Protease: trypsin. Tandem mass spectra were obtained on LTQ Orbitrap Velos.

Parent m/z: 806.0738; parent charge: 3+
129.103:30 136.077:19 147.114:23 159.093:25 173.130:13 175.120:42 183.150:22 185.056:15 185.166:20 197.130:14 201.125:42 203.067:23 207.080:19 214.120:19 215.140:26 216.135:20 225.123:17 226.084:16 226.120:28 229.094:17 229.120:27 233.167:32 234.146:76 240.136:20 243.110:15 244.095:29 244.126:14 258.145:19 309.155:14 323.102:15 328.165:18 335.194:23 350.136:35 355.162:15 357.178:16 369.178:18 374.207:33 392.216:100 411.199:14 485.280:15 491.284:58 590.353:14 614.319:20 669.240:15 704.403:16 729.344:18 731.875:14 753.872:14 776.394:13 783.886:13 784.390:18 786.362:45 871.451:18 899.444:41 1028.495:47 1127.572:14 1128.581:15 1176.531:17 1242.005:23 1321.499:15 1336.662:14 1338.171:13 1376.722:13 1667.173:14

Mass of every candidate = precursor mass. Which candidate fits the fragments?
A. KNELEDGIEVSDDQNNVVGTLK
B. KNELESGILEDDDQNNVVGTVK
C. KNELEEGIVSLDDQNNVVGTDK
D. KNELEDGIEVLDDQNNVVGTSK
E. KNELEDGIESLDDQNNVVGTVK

D. Per candidate, the matched b and y ions number 8 for A, 4 for B, 3 for C, 14 for D and 7 for E.

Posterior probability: 99%
Peak assignments: 147.114 -> y1 | 234.146 -> y2 | 335.194 -> y3 | 392.216 -> y4 | 491.284 -> y5 | 590.353 -> y6 | 704.403 -> y7 | 485.280 -> b4 | 614.319 -> b5 | 729.344 -> b6 | 786.362 -> b7 | 899.444 -> b8 | 1028.495 -> b9 | 1127.572 -> b10 | 129.103 -> y1-H2O | 216.135 -> y2-H2O | 159.093 -> y3-H2O²⁺ | 374.207 -> y4-H2O | 226.120 -> b2-NH3 | 355.162 -> b3-NH3 | 871.451 -> a8 | 201.125 -> int EV-CO | 214.120 -> int NV | 226.084 -> int NE-H2O | 229.094 -> int NN | 229.120 -> int EV | 240.136 -> int VGT-H2O | 243.110 -> int QN | 244.095 -> int NE | 258.145 -> int VGT | 328.165 -> int NNV | 357.178 -> int NEL | 1128.581 -> b10 13C